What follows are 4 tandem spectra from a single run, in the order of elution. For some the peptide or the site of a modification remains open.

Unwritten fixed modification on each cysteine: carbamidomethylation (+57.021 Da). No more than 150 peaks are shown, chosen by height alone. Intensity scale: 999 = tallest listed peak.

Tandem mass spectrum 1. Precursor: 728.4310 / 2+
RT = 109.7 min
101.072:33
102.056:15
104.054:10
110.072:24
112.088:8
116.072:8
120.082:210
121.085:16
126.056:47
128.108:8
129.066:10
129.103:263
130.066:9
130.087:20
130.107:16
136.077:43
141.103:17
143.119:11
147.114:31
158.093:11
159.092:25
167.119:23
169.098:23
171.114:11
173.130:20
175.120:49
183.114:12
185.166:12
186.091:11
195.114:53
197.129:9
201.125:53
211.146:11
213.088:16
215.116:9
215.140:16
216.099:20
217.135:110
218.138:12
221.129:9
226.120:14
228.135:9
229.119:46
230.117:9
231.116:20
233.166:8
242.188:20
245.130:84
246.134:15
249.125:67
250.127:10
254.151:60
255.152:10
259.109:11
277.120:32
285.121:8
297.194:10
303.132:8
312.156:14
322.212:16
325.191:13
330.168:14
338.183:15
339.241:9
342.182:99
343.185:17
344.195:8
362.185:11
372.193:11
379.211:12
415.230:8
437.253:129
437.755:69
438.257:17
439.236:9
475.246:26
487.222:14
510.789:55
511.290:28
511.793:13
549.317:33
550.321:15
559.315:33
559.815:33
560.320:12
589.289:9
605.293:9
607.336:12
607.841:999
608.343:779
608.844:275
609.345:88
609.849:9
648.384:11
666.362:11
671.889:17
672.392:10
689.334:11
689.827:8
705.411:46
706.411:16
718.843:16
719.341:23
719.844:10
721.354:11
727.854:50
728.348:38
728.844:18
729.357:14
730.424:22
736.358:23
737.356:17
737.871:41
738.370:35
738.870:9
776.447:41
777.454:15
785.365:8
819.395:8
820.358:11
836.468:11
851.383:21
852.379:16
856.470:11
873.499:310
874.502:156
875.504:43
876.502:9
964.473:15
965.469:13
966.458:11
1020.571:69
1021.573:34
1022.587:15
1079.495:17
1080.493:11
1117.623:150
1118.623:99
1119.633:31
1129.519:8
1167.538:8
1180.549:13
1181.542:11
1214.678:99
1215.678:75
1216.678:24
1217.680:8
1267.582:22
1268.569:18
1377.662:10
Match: LKPPFPAGVGLFGR
Match confidence: 0.99
Precursor error: +5.2 ppm
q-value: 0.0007
Measured neutral mass: 1454.847 Da
Fragment annotation:
607.841,y12^2
608.343,y12^2 M+1
873.499,y9
608.844,y12^2 M+2
120.082,immonium F
874.502,y9 M+1
1117.623,y11
437.253,y9^2
217.135,internal PF-CO
1214.678,y12
1118.623,y11 M+1
342.182,internal PPF
609.345,y12^2 M+3
245.130,internal PF
1215.678,y12 M+1
437.755,y9^2 M+1
1020.571,y10
510.789,y10^2
195.114,internal PP
175.120,y1
705.411,y7
875.504,y9 M+2
776.447,y8
1021.573,y10 M+1
101.072,internal AG-CO
559.315,y11^2
549.317,y5
559.815,y11^2 M+1
1119.633,y11 M+2
511.290,y10^2 M+1
1216.678,y12 M+2
167.119,internal PP-CO
169.098,internal PA
242.188,b2
343.185,internal PPF M+1
438.257,y9^2 M+2
671.889,y13^2
141.103,internal PA-CO
121.085,immonium F M+1
706.411,y7 M+1
322.212,b3-NH3
777.454,y8 M+1
246.134,internal PF M+1
550.321,y5 M+1
226.120,internal PAG
511.793,y10^2 M+2
325.191,internal PAGV
379.211,y3
218.138,internal PF-CO M+1
560.320,y11^2 M+2
158.093,y1-NH3
171.114,internal GL
362.185,y3-NH3
856.470,y9-NH3
143.119,internal GL-CO
648.384,y6
129.066,internal AG
672.392,y13^2 M+1
876.502,y9 M+3
439.236,internal PPFP
339.241,b3
215.116,y2-NH3
228.135,internal AGV
112.088,immonium R-NH3
1217.680,y12 M+3

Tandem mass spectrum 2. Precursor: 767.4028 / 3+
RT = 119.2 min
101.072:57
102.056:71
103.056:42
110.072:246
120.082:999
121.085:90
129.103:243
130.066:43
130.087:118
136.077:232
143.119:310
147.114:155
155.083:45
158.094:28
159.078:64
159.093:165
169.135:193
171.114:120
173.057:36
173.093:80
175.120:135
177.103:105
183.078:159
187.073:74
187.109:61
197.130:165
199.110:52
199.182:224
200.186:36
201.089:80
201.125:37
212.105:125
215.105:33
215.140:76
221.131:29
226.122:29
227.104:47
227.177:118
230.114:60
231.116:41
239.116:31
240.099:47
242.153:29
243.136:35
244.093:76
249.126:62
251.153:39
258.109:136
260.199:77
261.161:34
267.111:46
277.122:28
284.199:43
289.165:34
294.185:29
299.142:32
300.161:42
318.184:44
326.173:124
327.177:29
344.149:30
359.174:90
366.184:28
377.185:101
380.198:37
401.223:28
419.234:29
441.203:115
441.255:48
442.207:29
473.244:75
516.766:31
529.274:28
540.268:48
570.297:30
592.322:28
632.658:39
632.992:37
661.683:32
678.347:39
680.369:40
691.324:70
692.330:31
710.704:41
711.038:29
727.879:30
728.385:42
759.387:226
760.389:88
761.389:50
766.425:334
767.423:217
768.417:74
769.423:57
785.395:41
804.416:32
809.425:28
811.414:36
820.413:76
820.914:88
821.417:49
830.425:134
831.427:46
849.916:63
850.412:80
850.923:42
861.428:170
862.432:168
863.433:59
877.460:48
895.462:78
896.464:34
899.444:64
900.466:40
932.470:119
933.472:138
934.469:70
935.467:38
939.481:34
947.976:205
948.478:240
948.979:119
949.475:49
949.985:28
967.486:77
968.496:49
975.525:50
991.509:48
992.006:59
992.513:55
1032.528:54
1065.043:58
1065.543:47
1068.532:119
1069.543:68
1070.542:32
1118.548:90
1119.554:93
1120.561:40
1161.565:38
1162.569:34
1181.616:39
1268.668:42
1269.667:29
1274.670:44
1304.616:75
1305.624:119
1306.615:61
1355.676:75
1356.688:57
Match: GLFTQIHEVIEHSQYQELK with an M+1 precursor
Match confidence: 0.99
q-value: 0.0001
Measured neutral mass: 2299.187 Da (M+1 peak)
Fragment annotation:
120.082,immonium F
143.119,a2
110.072,immonium H
129.103,y1-H2O
136.077,immonium Y
147.114,y1
171.114,b2
932.470,y15-NH3^2
1068.532,b18-NH3^2
130.087,y1-NH3
377.185,internal FTQ
359.174,internal FTQ-H2O
121.085,immonium F M+1
820.914,y13^2 M+1
895.462,y7
260.199,y2
820.413,y13^2
102.056,immonium E
992.006,y16^2 M+1
1065.043,y17^2
101.072,immonium Q
992.513,y16^2 M+2
1032.528,y8
821.417,y13^2 M+2
991.509,y16^2
877.460,y7-H2O
1065.543,y17^2 M+1
318.184,b3
680.369,y5
678.347,y11-H2O^2
1161.565,y9
380.198,internal IHE
811.414,y13-H2O^2
896.464,y7 M+1
1162.569,y9 M+1
516.766,y8^2
419.234,b4
401.223,b4-H2O
529.274,b5-H2O

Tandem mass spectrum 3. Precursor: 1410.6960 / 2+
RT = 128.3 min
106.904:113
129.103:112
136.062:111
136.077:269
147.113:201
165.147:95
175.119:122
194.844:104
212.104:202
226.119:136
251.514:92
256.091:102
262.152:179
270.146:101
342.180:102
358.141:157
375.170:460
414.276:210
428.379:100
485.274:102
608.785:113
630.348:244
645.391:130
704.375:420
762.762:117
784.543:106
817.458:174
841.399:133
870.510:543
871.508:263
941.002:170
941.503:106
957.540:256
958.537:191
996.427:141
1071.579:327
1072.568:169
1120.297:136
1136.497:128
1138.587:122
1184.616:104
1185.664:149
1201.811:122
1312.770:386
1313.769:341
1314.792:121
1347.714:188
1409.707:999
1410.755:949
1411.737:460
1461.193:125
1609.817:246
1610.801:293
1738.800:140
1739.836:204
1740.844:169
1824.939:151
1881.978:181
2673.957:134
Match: NPYNSEQYTIDFYINSPQGQTVLK with an M+1 precursor
Match confidence: 0.65
Could also be: NPYNSEQYTIDFYIN(+0.98)SPQGQTVLK (prob. 0.25)
Measured neutral mass: 2819.377 Da (M+1 peak)
Fragment annotation under the best match:
870.510,y8
375.170,b3
1071.579,y10
136.077,immonium Y
871.508,y8 M+1
957.540,y9
1609.817,y14
212.104,b2
147.113,y1
958.537,y9 M+1
1347.714,y12
358.141,b3-NH3
996.427,b8
645.391,y6
129.103,y1-H2O

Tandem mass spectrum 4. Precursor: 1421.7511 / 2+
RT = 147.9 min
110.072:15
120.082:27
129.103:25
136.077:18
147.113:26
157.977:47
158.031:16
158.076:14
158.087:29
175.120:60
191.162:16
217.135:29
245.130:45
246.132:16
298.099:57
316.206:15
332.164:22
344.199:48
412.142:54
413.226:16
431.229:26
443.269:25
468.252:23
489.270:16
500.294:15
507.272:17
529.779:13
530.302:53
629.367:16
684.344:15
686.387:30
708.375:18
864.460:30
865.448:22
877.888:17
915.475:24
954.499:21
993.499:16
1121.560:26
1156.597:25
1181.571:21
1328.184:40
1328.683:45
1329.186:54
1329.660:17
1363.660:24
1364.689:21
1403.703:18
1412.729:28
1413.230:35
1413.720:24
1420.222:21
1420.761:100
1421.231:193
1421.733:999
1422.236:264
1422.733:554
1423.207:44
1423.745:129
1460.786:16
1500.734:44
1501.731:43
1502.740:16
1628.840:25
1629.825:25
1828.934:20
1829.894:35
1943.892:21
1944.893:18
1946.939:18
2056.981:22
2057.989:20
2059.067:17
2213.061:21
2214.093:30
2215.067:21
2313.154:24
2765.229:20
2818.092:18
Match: VSPFVVGVIDAEKHELQEGVYELQR with an M+1 precursor
Match confidence: 0.99
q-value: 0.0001
Measured neutral mass: 2841.488 Da (M+1 peak)
Fragment annotation:
175.120,y1
1329.186,y23^2 M+2
530.302,b5
344.199,internal PFV
1328.683,y23^2 M+1
1500.734,y12
1501.731,y12 M+1
1328.184,y23^2
1413.230,precursor-NH3^2 M+1
864.460,y7
686.387,b7
1412.729,precursor-NH3^2
120.082,immonium F
431.229,b4
1121.560,y9
1156.597,y20^2
443.269,internal PFVV
1628.840,y13
1413.720,precursor-NH3^2 M+2
332.164,internal SPF
1828.934,y15
136.077,immonium Y
708.375,y5
629.367,b6
1502.740,y12 M+2
993.499,y8
1460.786,b14-H2O
110.072,immonium H

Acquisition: The sample originates from Candida albicans. The sample: material: isolated mitochondria; extract: FASP trypsin digest. Protein digestion was performed with trypsin. Spectra from LTQ Orbitrap Elite, fragmentation method HCD.